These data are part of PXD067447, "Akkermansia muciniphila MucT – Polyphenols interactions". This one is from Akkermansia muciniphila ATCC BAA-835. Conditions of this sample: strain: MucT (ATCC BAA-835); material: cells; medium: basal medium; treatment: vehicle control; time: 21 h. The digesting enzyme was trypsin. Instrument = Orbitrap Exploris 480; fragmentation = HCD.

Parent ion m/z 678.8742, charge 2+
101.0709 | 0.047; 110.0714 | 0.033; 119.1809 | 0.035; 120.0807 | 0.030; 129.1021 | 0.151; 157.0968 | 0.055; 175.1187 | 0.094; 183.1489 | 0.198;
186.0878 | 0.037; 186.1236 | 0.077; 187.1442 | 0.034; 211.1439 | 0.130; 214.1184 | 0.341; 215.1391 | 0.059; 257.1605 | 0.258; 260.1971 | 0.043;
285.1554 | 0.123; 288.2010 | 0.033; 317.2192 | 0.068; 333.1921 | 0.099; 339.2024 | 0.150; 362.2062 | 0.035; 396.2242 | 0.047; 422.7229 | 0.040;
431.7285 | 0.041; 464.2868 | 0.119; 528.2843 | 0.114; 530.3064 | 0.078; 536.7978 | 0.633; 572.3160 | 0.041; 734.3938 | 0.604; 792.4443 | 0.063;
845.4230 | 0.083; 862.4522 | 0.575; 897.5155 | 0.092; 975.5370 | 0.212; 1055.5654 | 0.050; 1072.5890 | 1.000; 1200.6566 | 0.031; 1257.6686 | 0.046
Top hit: VGGAPLQGFNQIR (confidence 0.99)
Formula: C60H97N19O17; Calculated mass: 1355.7310 Da; Error: +2.1 ppm; Bonds covered: 10 of 12; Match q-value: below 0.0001; From protein: DNA ligase (ligA, B2UL69); Position in protein: 103-115; Observed mass: 1355.734 Da
Fragment assignments: 1072.59 is y9; 536.80 is y9²⁺; 734.39 is y6; 862.45 is y7; 214.12 is b3; 257.16 is a4; 975.54 is y8; 183.15 is internal PL-CO; 129.10 is a2; 339.20 is internal PLQ; 211.14 is internal PL; 285.16 is b4; 528.28 is y9-NH3²⁺; 175.12 is y1; 845.42 is y7-NH3; 530.31 is y4; 186.12 is a3; 157.10 is b2; 1055.57 is y9-NH3; 101.07 is imm(Q); 396.22 is internal PLQG; 1257.67 is y12; 431.73 is y7²⁺; 572.32 is y10²⁺; 186.09 is internal QG; 288.20 is y2; 1200.66 is y11; 120.08 is imm(F)